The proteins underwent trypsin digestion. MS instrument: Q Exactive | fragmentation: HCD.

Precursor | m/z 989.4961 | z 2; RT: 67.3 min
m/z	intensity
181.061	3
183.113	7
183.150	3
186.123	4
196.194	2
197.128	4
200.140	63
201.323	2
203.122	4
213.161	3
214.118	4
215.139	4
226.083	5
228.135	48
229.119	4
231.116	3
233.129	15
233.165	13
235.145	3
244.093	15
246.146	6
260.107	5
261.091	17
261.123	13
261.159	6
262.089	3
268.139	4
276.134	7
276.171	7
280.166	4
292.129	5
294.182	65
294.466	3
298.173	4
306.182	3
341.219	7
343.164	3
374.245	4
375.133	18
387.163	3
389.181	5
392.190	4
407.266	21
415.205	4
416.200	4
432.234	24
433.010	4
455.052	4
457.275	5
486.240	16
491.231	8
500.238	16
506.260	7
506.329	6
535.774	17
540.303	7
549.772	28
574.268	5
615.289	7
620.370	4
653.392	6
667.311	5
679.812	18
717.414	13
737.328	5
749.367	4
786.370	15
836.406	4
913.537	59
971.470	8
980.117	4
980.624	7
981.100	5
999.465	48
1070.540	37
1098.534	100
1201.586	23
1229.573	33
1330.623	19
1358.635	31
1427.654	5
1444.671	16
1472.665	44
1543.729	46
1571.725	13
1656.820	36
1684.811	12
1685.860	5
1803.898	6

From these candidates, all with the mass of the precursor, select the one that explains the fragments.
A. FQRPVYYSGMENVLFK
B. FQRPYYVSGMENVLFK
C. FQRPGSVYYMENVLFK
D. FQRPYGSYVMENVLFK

Select D (FQRPYGSYVMENVLFK).

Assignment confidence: near certain
Peak assignments:
294.182 → y_2
407.266 → y_3
506.329 → y_4
620.370 → y_5
276.134 → b_2
432.234 → b_3
749.367 → b_6
836.406 → b_7
999.465 → b_8
500.238 → b_8++
1098.534 → b_9
549.772 → b_9++
1229.573 → b_10
615.289 → b_10++
1358.635 → b_11
679.812 → b_11++
1472.665 → b_12
1571.725 → b_13
786.370 → b_13++
1684.811 → b_14
276.171 → y_2-H2O
1685.860 → y_14-NH3
415.205 → b_3-NH3
491.231 → b_8-H2O++
971.470 → a_8
1070.540 → a_9
1201.586 → a_10
1330.623 → a_11
1444.671 → a_12
1543.729 → a_13
1656.820 → a_14
186.123 → NV-CO internal
203.122 → VM-CO internal
213.161 → VL internal
214.118 → NV internal
226.083 → EN-H2O internal
231.116 → VM internal
233.129 → PY-CO internal
233.165 → LF-CO internal
244.093 → EN internal
261.091 → ME internal
261.123 → PY internal
261.159 → LF internal
375.133 → MEN internal
667.311 → PYGSYV internal